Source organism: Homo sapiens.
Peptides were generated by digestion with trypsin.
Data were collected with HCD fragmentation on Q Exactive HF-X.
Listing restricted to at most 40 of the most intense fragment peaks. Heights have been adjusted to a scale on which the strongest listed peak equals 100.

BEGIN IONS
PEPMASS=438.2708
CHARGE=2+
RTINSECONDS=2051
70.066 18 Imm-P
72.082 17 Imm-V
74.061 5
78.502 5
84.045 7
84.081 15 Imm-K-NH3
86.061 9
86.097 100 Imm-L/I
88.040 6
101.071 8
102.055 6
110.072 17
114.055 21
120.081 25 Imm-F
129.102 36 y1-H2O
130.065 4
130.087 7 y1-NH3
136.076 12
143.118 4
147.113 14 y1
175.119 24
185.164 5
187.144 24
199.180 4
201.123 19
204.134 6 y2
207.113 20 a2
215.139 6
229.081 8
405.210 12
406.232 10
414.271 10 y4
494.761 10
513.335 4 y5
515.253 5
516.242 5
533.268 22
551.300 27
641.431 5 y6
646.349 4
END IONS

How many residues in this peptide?
8 residues long.

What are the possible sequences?
SFKVPLGK
Estimated confidence: very high, 99%

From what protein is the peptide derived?
Abasic site processing protein HMCES (HMCES, Q96FZ2), residues 107 to 114.